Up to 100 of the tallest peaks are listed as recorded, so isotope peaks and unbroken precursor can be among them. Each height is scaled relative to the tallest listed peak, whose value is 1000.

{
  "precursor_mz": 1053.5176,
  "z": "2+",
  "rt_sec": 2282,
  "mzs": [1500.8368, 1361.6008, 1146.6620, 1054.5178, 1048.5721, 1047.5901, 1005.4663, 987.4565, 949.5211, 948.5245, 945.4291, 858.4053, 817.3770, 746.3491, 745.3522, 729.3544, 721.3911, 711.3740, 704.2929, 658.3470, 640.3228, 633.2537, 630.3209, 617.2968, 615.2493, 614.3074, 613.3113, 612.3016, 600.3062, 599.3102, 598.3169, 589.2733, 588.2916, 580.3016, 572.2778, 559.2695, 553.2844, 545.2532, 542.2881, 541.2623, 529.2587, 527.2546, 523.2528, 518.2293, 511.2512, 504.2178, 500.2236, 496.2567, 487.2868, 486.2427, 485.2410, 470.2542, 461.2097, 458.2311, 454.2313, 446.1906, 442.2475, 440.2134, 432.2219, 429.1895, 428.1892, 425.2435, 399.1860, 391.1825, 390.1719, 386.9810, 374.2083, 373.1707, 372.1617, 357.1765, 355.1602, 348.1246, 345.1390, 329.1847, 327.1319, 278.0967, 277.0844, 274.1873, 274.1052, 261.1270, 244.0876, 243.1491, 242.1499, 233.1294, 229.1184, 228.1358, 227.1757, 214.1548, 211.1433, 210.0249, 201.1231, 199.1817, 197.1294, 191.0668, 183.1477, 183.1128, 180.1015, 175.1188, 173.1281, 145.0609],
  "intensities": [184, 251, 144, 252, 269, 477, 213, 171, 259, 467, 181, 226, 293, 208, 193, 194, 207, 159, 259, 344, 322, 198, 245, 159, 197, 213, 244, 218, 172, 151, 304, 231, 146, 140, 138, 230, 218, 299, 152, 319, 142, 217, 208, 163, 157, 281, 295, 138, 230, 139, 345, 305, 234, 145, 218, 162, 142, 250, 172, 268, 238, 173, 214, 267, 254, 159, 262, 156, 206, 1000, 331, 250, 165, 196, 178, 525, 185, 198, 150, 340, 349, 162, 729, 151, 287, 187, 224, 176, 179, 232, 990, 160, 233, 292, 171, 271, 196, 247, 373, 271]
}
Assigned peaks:
* 173.1281 = a2
* 183.1128 = b2-H2O
* 191.0668 = y2
* 201.1231 = b2
* 242.1499 = internal-GAL
* 274.1052 = internal-SEG
* 278.0967 = y3
* 345.1390 = internal-SEGA
* 348.1246 = internal-AEM(ox)
* 357.1765 = internal-DLQ
* 372.1617 = internal-EM(ox)L-H2O
* 373.1707 = y4-H2O
* 390.1719 = internal-EM(ox)L
* 391.1825 = y4
* 399.1860 = b4-H2O
* 461.2097 = internal-LAEM(ox)
* 527.2546 = b6-H2O
* 545.2532 = b6
* 640.3228 = b7-H2O
* 658.3470 = b7
* 711.3740 = b8-H2O
* 858.4053 = b9
* 987.4565 = b10-H2O
* 1005.4663 = b10
* 1361.6008 = b14
Top hit: VTSEGALAEM(ox)LGADLQILSGD [0.99]
Modified residues: oxidation on M10
Elemental formula: C88H148N22O35S
Monoisotopic mass: 2105.0198 Da
Share of listed intensity explained: 33%
Bond coverage: 9 of 20
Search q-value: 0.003
Protein match: Retinol-binding protein 3 (Rbp3, P49194)
Protein's organism: Mus musculus
Specificity: one end was not made by the enzyme
Residues the ladder does not order: V1-T2, S3-A6, A8-E9, L11-D14, L15-I17, G20-D21

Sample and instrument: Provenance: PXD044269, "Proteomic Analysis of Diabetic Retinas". The sample material stems from Mus musculus. Recorded for this sample: strain: C57BL/6J; material: retina; extract: global proteome (no glycan enrichment). Protease used: trypsin. Instrument: LTQ Orbitrap Velos; fragmentation: HCD.